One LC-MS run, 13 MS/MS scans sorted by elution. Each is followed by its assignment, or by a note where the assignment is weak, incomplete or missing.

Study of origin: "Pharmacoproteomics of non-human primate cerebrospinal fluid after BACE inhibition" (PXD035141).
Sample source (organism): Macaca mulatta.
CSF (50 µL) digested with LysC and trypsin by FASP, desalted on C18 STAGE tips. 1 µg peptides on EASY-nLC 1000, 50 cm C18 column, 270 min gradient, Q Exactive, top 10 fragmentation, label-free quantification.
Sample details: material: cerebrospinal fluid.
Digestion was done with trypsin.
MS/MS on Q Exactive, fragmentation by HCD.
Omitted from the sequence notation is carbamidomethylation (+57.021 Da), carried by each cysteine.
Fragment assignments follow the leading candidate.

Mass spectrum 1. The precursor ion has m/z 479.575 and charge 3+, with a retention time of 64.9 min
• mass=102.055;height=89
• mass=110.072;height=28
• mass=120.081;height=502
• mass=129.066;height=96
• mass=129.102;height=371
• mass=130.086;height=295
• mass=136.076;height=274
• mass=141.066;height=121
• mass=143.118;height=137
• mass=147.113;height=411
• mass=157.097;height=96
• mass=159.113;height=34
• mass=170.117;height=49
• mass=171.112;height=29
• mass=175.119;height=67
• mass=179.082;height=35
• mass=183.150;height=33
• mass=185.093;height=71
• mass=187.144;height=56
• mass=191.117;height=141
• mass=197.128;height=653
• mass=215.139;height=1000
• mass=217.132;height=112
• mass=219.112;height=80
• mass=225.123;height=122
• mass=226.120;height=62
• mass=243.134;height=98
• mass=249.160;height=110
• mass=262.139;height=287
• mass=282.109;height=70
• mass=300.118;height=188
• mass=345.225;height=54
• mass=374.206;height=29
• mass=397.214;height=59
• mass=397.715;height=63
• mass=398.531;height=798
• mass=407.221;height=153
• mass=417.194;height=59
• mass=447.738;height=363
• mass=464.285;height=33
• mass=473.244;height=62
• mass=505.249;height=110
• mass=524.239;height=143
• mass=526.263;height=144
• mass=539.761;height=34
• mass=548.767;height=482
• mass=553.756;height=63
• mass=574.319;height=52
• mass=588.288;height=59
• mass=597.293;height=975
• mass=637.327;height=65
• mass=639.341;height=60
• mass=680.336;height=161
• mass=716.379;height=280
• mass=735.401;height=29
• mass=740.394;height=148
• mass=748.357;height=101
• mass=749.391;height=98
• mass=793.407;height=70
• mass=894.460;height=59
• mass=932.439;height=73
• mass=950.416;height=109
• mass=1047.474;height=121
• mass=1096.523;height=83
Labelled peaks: 147.113 = y1; 262.139 = y2; 894.460 = y7; 447.738 = y7^2+; 505.249 = y8^2+; 1096.523 = y9; 548.767 = y9^2+; 597.293 = y10^2+; 398.531 = y10^3+; 243.134 = b2; 129.102 = y1-H2O; 130.086 = y1-NH3; 374.206 = y6-H2O^2+; 539.761 = y9-H2O^2+; 588.288 = y10-H2O^2+; 225.123 = b2-H2O; 524.239 = b5-H2O; 102.055 = a1; 215.139 = a2; 157.097 = internal-PS-CO; 185.093 = internal-PS; 282.109 = internal-PSD-H2O; 300.118 = internal-PSD; 120.081 = immonium F
Possible peptides:
1) ELPSDERFTVDK as its M+1 isotope, near certain, 99%
Formula: C62H98N16O23 | From protein: Neuronal cell adhesion molecule (NRCAM, F6V7H4) | Protein positions: 587-598 | Species: Macaca mulatta | Observed mass: 1435.703 Da (M+1 peak)

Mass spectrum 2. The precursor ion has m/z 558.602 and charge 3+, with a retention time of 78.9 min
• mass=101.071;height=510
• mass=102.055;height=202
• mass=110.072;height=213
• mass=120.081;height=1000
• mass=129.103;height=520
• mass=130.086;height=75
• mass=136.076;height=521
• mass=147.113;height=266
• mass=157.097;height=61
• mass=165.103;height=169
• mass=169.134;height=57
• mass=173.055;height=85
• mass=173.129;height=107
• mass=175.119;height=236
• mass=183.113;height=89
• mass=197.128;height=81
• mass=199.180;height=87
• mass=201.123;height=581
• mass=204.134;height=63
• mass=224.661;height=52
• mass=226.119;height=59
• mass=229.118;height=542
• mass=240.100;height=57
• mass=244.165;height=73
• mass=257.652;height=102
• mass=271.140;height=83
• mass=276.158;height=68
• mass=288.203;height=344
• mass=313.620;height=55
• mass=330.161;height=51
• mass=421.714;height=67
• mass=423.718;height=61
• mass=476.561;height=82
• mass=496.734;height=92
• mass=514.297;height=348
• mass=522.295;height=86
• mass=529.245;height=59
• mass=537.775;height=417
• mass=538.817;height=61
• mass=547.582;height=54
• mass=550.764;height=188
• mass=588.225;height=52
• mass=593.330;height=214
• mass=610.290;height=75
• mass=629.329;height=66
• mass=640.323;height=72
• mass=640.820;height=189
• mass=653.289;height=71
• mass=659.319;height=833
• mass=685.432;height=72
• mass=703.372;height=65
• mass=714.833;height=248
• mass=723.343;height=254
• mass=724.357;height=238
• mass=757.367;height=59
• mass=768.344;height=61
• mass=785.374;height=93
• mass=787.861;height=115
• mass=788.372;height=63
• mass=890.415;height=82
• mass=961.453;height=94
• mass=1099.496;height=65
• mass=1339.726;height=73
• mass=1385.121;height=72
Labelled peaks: 175.119 = y1; 288.203 = y2; 514.297 = y4; 257.652 = y4^2+; 496.734 = y8^2+; 659.319 = y11^2+; 723.343 = y12^2+; 787.861 = y13^2+; 229.118 = b2; 714.833 = y12-NH3^2+; 201.123 = a2; 101.071 = immonium Q; 102.055 = immonium E
Possible peptides:
1) VEQPVEPETEPELR, carrying a sodium ion in place of a proton (+21.982 Da) at an undetermined site, very likely, 90%
Observed mass: 1672.784 Da

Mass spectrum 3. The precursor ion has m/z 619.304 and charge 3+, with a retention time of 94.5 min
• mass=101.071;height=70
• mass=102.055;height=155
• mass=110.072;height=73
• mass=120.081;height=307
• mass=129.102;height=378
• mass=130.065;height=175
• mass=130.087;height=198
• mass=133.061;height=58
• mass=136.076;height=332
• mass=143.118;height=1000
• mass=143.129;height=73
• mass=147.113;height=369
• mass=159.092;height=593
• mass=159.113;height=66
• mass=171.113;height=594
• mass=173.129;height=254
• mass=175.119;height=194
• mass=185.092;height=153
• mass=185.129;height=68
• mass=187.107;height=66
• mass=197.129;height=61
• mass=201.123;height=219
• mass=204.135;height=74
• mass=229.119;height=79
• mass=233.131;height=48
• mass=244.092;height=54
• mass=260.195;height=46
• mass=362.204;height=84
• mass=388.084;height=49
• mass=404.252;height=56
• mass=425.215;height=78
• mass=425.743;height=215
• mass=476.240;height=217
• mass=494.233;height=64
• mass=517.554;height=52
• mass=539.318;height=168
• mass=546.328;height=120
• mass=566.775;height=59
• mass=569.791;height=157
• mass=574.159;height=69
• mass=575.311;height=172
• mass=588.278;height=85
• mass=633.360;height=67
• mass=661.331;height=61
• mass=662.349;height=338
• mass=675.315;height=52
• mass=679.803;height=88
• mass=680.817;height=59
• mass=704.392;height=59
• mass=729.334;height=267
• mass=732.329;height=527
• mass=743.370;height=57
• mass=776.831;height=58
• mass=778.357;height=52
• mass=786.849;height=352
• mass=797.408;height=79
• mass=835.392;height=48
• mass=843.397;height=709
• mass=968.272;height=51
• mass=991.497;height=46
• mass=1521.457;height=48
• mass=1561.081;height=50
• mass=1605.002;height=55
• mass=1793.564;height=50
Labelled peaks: 147.113 = y1; 404.252 = y4; 546.328 = y6; 633.360 = y7; 704.392 = y8; 991.497 = y11; 679.803 = y14^2+; 729.334 = y15^2+; 786.849 = y16^2+; 843.397 = y17^2+; 171.113 = b2; 129.102 = y1-H2O; 130.087 = y1-NH3; 143.118 = a2; 102.055 = immonium E
Possible peptides:
1) AVLDVSEEGTEASAATGVK with a sodium ion in place of a proton (+21.982 Da); the site is not settled, very likely, 90%
Observed mass: 1854.890 Da

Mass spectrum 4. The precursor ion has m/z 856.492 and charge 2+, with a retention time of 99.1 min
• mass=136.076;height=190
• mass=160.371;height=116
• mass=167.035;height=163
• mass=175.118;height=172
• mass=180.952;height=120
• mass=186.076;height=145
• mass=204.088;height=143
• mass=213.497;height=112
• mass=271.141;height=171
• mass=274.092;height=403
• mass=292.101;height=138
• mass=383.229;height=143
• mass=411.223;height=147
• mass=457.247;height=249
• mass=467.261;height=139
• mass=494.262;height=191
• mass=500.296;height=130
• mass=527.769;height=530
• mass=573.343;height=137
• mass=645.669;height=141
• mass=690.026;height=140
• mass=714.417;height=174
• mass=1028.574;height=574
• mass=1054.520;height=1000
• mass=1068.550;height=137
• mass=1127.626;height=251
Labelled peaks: 175.118 = y1; 714.417 = y6; 1028.574 = y9; 1127.626 = y10; 271.141 = b3; 467.261 = b5-H2O
Possible peptides:
1) VGNLTVVGKEPESILR as its M+1 isotope, very likely, 90%
Formula: C75H131N21O24 | From protein: Aspartate aminotransferase (GOT1, H9EVG6) | Protein positions: 268-283 | Species: Macaca mulatta | Observed mass: 1710.969 Da (M+1 peak)

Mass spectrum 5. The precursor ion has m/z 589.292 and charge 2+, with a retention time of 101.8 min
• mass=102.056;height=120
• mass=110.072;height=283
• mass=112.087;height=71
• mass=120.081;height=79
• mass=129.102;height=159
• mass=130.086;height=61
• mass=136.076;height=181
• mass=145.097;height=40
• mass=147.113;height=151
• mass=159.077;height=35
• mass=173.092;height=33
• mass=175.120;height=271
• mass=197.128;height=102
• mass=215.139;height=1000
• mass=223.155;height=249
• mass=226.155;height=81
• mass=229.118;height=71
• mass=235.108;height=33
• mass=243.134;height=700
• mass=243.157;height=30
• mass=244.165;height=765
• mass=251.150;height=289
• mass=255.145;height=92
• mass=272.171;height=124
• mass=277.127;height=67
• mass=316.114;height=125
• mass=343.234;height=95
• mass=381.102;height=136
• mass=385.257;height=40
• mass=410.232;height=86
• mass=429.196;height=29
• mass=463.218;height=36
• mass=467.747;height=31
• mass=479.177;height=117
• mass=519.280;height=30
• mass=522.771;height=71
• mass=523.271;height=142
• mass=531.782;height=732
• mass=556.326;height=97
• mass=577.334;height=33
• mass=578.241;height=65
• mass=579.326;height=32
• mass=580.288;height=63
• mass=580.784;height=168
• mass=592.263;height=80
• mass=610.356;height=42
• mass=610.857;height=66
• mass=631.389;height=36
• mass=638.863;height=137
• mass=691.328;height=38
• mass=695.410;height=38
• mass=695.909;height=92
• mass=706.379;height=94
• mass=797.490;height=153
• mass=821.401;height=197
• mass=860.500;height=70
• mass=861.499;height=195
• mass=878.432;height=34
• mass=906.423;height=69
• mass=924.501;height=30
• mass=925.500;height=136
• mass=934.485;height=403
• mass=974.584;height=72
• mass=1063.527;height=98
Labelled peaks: 175.120 = y1; 272.171 = y2; 385.257 = y3; 797.490 = y7; 467.747 = y8^2+; 531.782 = y9^2+; 381.102 = b3; 906.423 = b8; 255.145 = y2-NH3; 522.771 = y9-H2O^2+; 523.271 = y9-NH3^2+; 580.288 = p-H2O^2+; 580.784 = p-NH3^2+; 102.056 = immonium E; 112.087 = immonium R-NH3
Possible peptides:
1) DQDGEILLPR with a sodium ion in place of a proton (+21.982 Da) (unlocalised), very likely, 90%
Observed mass: 1176.569 Da

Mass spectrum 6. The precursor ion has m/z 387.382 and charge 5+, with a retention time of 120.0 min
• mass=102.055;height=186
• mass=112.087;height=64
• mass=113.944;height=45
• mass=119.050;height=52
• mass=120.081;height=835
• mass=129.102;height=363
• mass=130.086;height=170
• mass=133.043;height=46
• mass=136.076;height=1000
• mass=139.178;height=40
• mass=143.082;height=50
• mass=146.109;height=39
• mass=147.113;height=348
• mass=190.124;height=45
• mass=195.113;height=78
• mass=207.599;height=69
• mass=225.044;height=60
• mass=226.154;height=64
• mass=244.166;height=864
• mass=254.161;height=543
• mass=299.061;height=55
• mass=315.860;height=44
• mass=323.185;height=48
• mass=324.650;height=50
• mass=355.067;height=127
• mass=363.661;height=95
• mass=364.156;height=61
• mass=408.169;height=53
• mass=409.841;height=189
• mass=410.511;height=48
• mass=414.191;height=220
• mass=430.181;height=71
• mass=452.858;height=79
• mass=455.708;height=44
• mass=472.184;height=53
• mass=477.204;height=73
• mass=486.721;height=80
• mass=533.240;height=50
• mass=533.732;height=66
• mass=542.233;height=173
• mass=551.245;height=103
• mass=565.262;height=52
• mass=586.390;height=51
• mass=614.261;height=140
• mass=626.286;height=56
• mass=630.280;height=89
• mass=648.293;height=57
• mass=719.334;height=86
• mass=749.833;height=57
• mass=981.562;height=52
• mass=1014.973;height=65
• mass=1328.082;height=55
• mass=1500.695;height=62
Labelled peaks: 147.113 = y1; 244.166 = y2; 430.181 = y7^2+; 486.721 = y8^2+; 551.245 = y9^2+; 254.161 = b2; 414.191 = b3; 207.599 = b3^2+; 648.293 = b5; 324.650 = b5^2+; 719.334 = b6; 614.261 = b10^2+; 129.102 = y1-H2O; 130.086 = y1-NH3; 226.154 = y2-H2O; 542.233 = y9-H2O^2+; 630.280 = b5-H2O; 102.055 = immonium E; 112.087 = immonium R-NH3; 120.081 = immonium F; 133.043 = immonium C(cam); 136.076 = immonium Y
Possible peptides:
1) RPCFSALELDEAYVPK, carrying a calcium ion in place of two protons (+37.947 Da) at an undetermined site, very likely, 90%
Observed mass: 1931.874 Da

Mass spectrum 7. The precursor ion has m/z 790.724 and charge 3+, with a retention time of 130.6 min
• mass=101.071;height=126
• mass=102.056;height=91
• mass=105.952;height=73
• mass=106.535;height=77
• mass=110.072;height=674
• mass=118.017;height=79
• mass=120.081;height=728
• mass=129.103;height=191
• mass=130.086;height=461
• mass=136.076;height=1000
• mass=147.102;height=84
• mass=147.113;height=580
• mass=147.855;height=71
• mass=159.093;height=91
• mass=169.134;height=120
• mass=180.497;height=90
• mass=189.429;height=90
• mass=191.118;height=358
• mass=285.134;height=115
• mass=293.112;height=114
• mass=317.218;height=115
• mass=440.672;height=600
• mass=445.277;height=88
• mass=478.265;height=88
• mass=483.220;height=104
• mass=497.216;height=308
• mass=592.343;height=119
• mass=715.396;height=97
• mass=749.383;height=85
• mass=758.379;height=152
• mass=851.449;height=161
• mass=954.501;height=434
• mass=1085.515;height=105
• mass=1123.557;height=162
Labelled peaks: 147.113 = y1; 317.218 = y3; 445.277 = y4; 592.343 = y5; 851.449 = y7; 1123.557 = y10; 758.379 = b7; 954.501 = b9; 129.103 = y1-H2O; 130.086 = y1-NH3; 293.112 = internal-YE; 101.071 = immonium Q; 102.056 = immonium E; 110.072 = immonium H; 120.081 = immonium F; 136.076 = immonium Y
Possible peptides:
1) LGHYSLSPVYESGQQMFQGIK as its M+1 isotope, very likely, 90%
Formula: C107H161N27O32S | Observed mass: 2369.150 Da (M+1 peak)

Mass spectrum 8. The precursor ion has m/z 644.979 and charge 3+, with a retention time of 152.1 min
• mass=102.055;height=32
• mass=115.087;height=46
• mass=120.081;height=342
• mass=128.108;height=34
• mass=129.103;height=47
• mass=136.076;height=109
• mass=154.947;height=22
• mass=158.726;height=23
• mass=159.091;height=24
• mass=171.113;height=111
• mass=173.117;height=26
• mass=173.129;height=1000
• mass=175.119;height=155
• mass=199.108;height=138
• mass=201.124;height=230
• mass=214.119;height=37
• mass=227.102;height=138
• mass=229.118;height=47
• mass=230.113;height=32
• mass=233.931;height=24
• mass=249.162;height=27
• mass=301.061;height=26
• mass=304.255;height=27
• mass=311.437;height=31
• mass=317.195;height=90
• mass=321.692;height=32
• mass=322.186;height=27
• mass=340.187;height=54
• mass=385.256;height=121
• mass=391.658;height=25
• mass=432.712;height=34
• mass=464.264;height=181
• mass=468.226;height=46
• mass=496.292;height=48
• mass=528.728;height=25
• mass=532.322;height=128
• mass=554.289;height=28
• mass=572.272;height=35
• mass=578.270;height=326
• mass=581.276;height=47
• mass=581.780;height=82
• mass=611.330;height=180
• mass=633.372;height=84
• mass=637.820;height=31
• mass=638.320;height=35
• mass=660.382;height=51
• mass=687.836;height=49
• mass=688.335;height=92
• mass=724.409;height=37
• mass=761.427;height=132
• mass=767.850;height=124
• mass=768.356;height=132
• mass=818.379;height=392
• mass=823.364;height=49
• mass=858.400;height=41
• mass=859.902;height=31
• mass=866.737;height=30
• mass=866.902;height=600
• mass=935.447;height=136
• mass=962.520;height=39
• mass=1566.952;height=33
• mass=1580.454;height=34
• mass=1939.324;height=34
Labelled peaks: 175.119 = y1; 385.256 = y3; 532.322 = y4; 660.382 = y5; 761.427 = y6; 687.836 = y11^2+; 767.850 = y12^2+; 818.379 = y13^2+; 866.902 = y14^2+; 578.270 = y14^3+; 201.124 = b2; 322.186 = y5-NH3^2+; 858.400 = y14-NH3^2+; 173.129 = a2; 171.113 = internal-PT-CO; 199.108 = internal-PT; 229.118 = internal-EV; 230.113 = internal-TQ; 102.055 = immonium E; 120.081 = immonium F; 768.356 = y12^2+ isotope
Possible peptides:
1) SIPTCTDFEVTQFPLR and a sodium ion in place of a proton (+21.982 Da), position not fixed by the fragments, very likely, 90%
Observed mass: 1931.915 Da

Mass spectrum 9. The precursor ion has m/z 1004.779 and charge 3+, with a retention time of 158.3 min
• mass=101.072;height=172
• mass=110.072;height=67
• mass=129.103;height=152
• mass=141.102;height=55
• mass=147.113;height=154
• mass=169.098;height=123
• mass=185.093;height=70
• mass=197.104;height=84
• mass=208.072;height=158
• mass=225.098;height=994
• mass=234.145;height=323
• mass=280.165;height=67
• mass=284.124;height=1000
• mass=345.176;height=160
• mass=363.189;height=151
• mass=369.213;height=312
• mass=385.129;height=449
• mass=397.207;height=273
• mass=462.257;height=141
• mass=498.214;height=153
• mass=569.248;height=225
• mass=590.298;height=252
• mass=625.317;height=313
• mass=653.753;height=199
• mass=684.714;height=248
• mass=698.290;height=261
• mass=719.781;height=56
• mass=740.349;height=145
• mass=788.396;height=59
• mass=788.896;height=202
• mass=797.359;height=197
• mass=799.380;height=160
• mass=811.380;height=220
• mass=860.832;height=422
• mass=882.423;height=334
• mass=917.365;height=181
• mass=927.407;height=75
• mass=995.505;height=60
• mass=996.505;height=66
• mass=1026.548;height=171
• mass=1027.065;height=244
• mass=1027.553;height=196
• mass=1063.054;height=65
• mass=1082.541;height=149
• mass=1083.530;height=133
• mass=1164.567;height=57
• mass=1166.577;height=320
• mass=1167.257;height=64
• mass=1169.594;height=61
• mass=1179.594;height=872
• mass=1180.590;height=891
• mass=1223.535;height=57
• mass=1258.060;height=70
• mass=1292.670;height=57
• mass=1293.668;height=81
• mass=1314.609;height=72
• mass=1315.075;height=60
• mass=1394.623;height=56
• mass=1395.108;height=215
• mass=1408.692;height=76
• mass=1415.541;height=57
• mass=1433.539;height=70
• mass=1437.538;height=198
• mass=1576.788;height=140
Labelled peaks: 147.113 = y1; 234.145 = y2; 363.189 = y3; 462.257 = y4; 625.317 = y5; 740.349 = y6; 811.380 = y7; 882.423 = y8; 995.505 = y9; 1082.541 = y10; 1179.594 = y11; 590.298 = y11^2+; 1292.670 = y12; 788.396 = y15^2+; 1258.060 = y23^2+; 1314.609 = y24^2+; 1394.623 = y25^2+; 225.098 = b2; 385.129 = b3; 498.214 = b4; 569.248 = b5; 698.290 = b6; 797.359 = b7; 653.753 = b11^2+; 1437.538 = b12; 860.832 = b15^2+; 917.365 = b16^2+; 129.103 = y1-H2O; 345.176 = y3-H2O; 197.104 = a2; 141.102 = internal-PA-CO; 169.098 = internal-PA; 185.093 = internal-PS; 284.124 = internal-PAD; 369.213 = internal-PSLA; 397.207 = internal-PADL; 110.072 = immonium H; 996.505 = y9 isotope; 1180.590 = y11 isotope; 1293.668 = y12 isotope
Possible peptides:
1) SHCLAEVENDEMPADLPSLAADYVESK, carrying a sodium ion in place of a proton (+21.982 Da) at an undetermined site, very likely, 90%
Observed mass: 3011.315 Da

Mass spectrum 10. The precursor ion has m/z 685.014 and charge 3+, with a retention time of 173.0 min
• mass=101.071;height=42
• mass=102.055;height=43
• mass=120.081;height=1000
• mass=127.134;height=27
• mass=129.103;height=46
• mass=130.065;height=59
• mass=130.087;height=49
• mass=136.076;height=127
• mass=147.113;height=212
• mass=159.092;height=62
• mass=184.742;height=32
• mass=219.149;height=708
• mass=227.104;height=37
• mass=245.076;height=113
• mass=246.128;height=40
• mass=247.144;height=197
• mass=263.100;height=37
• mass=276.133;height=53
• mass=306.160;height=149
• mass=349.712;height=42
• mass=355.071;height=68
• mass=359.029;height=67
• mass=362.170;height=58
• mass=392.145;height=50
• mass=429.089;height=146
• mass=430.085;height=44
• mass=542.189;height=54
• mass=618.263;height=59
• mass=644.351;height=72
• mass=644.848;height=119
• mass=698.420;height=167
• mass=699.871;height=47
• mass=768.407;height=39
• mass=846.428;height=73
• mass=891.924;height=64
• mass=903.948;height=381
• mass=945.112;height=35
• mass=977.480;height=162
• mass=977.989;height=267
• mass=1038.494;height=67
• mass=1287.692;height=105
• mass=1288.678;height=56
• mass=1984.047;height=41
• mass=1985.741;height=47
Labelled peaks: 147.113 = y1; 698.420 = y6; 349.712 = y6^2+; 1287.692 = y11; 644.351 = y11^2+; 846.428 = y14^2+; 903.948 = y15^2+; 977.480 = y16^2+; 247.144 = b2; 362.170 = b3; 129.103 = y1-H2O; 130.087 = y1-NH3; 699.871 = y12-NH3^2+; 219.149 = a2; 227.104 = internal-EP; 245.076 = internal-DE; 263.100 = internal-FD; 276.133 = internal-FQ; 392.145 = internal-FDE; 101.071 = immonium Q; 102.055 = immonium E; 120.081 = immonium F; 977.989 = y16^2+ isotope
Possible peptides:
1) VFDEFQPLVEEPQNLVK plus a sodium ion in place of a proton (+21.982 Da), site not determined, toss-up, 40%
2) something else, toss-up, 60%
Observed mass: 2052.020 Da

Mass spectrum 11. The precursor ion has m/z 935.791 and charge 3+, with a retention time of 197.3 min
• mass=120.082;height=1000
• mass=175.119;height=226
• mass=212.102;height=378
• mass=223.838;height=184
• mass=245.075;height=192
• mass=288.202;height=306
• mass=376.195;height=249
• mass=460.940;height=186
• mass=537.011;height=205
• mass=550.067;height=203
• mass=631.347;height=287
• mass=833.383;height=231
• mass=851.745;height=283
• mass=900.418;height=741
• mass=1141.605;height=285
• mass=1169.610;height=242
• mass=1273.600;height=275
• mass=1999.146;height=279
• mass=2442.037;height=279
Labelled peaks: 175.119 = y1; 288.202 = y2; 631.347 = y5; 1141.605 = y11; 900.418 = b10; 212.102 = internal-PGG; 120.082 = immonium F
Possible peptides:
1) ELGCGGALAAPGGAFFGEGSGPIVLDDLR as its M+2 isotope, toss-up, 60%
2) something else, toss-up, 40%
Observed mass: 2804.351 Da (M+2 peak)

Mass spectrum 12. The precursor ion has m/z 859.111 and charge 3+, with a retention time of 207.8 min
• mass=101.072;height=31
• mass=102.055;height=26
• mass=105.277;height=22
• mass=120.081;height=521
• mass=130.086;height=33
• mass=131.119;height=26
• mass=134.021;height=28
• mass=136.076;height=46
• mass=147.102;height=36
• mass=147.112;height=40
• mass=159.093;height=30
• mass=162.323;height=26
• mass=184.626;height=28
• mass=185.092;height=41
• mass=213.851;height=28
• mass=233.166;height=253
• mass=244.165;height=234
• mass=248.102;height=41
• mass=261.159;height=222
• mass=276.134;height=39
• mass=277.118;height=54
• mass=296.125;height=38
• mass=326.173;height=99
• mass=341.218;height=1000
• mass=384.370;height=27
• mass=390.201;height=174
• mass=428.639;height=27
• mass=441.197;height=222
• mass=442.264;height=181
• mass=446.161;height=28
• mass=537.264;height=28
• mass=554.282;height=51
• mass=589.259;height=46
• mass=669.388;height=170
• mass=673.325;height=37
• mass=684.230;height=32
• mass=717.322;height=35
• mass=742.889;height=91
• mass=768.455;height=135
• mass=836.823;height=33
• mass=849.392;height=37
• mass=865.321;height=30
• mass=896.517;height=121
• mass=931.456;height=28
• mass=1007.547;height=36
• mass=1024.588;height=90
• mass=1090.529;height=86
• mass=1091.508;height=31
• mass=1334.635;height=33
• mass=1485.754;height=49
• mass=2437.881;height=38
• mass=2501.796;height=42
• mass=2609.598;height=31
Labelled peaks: 147.112 = y1; 244.165 = y2; 341.218 = y3; 442.264 = y4; 669.388 = y6; 768.455 = y7; 896.517 = y8; 742.889 = y13^2+; 261.159 = b2; 390.201 = b3; 537.264 = b4; 1090.529 = b9; 130.086 = y1-NH3; 1007.547 = y9-NH3; 233.166 = a2; 185.092 = internal-PS; 276.134 = internal-FQ; 277.118 = internal-FE; 326.173 = internal-PLD; 441.197 = internal-PLDD; 554.282 = internal-PLDDL; 589.259 = internal-PSEFQ; 717.322 = internal-PSEFQQ; 101.072 = immonium Q; 102.055 = immonium E; 120.081 = immonium F
Possible peptides:
1) LFEFPLDDLPSEFQQVNITPPK as its M+1 isotope, near certain, 99%
Formula: C121H180N26O36 | Observed mass: 2574.311 Da (M+1 peak)

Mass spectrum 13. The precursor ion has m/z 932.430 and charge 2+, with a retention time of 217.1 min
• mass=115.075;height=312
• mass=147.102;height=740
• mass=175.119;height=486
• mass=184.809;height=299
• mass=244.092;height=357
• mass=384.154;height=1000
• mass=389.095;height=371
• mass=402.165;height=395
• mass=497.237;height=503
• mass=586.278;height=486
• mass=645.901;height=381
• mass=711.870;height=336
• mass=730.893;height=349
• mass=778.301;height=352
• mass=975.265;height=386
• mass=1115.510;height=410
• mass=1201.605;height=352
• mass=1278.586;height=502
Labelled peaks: 175.119 = y1; 1115.510 = y8; 1278.586 = y9; 244.092 = b2; 402.165 = b4; 586.278 = b6; 384.154 = b4-H2O; 497.237 = b5-H2O
Possible peptides:
1) [Carbamyl]-EAGTLAYYEICDFLR, toss-up, 40%
2) something else, toss-up, 60%
Observed mass: 1862.845 Da